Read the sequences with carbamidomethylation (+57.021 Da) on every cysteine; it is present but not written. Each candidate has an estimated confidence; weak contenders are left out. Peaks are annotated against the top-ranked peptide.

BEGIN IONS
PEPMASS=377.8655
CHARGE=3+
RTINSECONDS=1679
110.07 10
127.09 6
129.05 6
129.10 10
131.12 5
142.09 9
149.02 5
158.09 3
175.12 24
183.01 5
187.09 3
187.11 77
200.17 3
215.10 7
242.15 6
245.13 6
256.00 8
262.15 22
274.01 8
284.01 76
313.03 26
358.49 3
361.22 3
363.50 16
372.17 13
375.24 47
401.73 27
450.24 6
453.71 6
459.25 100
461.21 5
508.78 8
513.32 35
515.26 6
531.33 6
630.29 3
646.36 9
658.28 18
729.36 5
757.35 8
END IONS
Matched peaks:
  175.12 y1
  262.15 y2
  375.24 y3
  531.33 y5
  646.36 y6
  401.73 y7++
  459.25 y8++
  508.78 y9++
  215.10 b2
  658.28 b6
  757.35 b7
  158.09 y1-NH3
  245.13 y2-NH3
  513.32 y5-H2O
  450.24 y8-H2O++
  187.11 a2
  630.29 a6
  729.36 a7
Likeliest peptide: DVDRDGVLSR, probability 99%
Elemental formula: C45H78N16O18; Mass error: +5.9 ppm; Matched intensity: 63%; Protein: Ubiquitin carboxyl-terminal hydrolase 32 (USP32, Q8NFA0); Observed mass: 1130.575 Da; Stretches of unproven order: none

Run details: Derived from Homo sapiens. Ion dissociation was performed by HCD.